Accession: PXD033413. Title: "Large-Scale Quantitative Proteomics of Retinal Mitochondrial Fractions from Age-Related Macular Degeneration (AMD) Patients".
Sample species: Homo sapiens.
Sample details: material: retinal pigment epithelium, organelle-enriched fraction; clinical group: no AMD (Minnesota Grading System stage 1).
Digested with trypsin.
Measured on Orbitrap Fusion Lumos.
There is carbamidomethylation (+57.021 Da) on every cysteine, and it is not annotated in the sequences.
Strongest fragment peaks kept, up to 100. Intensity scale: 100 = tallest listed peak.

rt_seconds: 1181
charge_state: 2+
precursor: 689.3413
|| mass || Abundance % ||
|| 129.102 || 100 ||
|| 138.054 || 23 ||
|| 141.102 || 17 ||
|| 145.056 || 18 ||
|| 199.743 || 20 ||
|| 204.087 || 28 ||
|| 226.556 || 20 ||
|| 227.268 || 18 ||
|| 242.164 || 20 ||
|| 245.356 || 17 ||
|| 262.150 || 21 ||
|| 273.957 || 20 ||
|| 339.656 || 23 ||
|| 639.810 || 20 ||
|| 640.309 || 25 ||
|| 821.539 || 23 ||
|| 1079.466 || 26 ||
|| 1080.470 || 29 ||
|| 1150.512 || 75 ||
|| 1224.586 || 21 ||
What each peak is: y2 at 262.150; y10 at 1150.512
Match: KVVQAEM[Oxidation]ANESR
Estimated probability: 60%
Next best: none found